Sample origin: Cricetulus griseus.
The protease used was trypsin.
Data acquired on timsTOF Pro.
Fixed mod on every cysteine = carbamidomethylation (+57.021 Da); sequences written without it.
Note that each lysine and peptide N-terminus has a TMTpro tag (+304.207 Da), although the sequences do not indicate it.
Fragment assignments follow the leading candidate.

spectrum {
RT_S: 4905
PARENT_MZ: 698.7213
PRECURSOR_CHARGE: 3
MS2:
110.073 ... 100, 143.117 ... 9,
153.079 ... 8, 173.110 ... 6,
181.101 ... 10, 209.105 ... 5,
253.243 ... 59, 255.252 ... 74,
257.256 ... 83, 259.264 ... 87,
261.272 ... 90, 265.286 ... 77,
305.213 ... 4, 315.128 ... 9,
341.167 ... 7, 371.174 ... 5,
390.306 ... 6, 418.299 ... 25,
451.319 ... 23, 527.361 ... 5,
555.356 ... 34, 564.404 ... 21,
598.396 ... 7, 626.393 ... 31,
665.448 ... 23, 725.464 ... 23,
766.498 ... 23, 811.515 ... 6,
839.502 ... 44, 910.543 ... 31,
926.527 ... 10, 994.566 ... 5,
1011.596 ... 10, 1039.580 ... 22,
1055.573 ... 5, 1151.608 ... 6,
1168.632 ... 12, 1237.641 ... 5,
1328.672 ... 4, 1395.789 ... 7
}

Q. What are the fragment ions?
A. imm(H) 110.073; internal-HA 209.105; whole tag 305.213; internal-NAE 315.128; a_1 390.306; b_1 418.299; y_1 451.319; a_2 527.361; b_2 555.356; y_2 564.404; a_3 598.396; b_3 626.393; y_3 665.448; b_4 725.464; y_4 766.498; a_5 811.515; b_5 839.502; b_6 910.543; y_5 926.527; b_7 1039.580; y_6 1055.573; b_8-NH3 1151.608; b_8 1168.632; y_8-H2O 1237.641; b_9 1328.672

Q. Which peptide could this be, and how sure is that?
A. LHAVNAEECTTLK, high, 99%

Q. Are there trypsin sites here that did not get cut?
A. None present.

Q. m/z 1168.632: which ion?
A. The identity of the m/z 1168.632 peak is b_8: the first 8 residues (LHAVNAEE), charge 1+.